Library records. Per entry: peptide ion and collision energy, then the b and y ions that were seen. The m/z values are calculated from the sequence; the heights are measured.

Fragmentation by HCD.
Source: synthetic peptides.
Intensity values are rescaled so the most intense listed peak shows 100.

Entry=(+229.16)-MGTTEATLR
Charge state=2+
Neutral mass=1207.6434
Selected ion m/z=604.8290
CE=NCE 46
- 175.119  100 <y1>
- 288.203  13 <y2>
- 361.211  21 <b1>
- 389.251  6 <y3>
- 418.232  15 <b2>
- 460.288  30 <y4>
- 519.280  24 <b3>
- 589.330  5 <y5>
- 620.328  28 <b4>
- 690.378  5 <y6>
- 749.370  58 <b5>
- 791.426  2 <y7>
- 820.407  21 <b6>
- 848.447  10 <y8>
- 921.455  5 <b7>
END

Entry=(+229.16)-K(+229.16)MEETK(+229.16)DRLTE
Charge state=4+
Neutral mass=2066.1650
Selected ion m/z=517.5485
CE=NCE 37
- 148.060  10 <y1>
- 249.108  8 <y2>
- 294.218  6 <b1(2+)>
- 359.738  5 <b2(2+)>
- 424.259  13 <b3(2+)>
- 478.958  12 <b6(3+)>
- 488.781  8 <b4(2+)>
- 495.793  2 <y6(2+)>
- 517.300  100 <b7(3+)>
- 518.293  61 <y4>
- 546.317  10 <y7(2+)>
- 569.334  2 <b8(3+)>
- 610.838  6 <y8(2+)>
- 633.320  2 <y5>
- 740.879  8 <y10(2+)>
END

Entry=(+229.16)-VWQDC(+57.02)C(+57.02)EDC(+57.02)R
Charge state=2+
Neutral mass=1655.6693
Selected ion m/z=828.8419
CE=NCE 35
- 175.119  12 <y1>
- 329.239  48 <b1>
- 335.150  100 <y2>
- 450.177  8 <y3>
- 515.318  15 <b2>
- 579.219  3 <y4>
- 643.377  11 <b3>
- 739.250  4 <y5>
- 758.403  24 <b4>
- 899.280  23 <y6>
- 918.434  5 <b5>
- 1014.307  5 <y7>
- 1142.366  3 <y8>
- 1322.534  7 <b8>
- 1328.445  7 <y9>
END